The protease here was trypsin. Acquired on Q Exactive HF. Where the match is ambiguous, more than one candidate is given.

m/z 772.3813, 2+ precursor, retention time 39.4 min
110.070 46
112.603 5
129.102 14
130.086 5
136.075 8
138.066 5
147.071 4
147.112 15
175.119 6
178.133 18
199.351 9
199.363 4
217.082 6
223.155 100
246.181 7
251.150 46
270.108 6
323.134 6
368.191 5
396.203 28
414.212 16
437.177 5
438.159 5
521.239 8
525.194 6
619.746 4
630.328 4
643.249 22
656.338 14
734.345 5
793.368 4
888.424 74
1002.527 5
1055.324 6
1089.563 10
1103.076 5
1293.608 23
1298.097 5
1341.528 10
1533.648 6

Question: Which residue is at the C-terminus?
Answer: The residue is lysine (K).

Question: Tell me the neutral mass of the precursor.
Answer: The neutral mass is 1542.748 Da, from (m/z − 1.00728) × 2.

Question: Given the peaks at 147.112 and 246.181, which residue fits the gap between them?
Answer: The step is 99.069; valine (V) has residue mass 99.068 and matches it.

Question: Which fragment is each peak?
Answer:
- 147.112: y1
- 246.181: y2
- 521.239: y4
- 734.345: y6
- 888.424: y8
- 1293.608: y11
- 251.150: b2
- 414.212: b3
- 656.338: b5
- 129.102: y1-18
- 130.086: y1-17
- 396.203: b3-18
- 368.191: b6-18^2
- 223.155: a2
- 643.249: int(PGVNC(+57.02)D)
- 110.070: imm. H
- 136.075: imm. Y

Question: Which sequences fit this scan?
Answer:
1. HIYLEPGVNC(+57.02)DVK (very strong)